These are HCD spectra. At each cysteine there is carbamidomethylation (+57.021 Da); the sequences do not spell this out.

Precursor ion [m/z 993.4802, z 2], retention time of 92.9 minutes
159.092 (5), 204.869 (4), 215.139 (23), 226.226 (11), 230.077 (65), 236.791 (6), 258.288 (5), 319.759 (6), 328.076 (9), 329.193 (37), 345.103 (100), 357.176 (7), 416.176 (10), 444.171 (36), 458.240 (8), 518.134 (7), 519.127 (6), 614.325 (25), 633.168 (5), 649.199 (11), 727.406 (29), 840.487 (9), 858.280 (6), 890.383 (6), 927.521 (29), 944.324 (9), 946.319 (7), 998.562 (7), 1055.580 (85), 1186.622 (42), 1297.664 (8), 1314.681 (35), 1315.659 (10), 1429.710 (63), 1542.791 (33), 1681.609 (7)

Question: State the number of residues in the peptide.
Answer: Residues: 19.

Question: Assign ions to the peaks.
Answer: y3 (329.193) | y4 (458.240) | y6 (614.325) | y7 (727.406) | y8 (840.487) | y9 (927.521) | y10 (998.562) | y11 (1055.580) | y12 (1186.622) | y13 (1314.681) | y14 (1429.710) | y15 (1542.791) | b2 (230.077) | b3 (345.103) | b4 (444.171) | y13-NH3 (1297.664) | b3-NH3 (328.076) | a4 (416.176) | int(LDQ) (357.176)

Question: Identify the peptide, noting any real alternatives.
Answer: NDDVLDQMGASILGVEGPR (confidence 99%)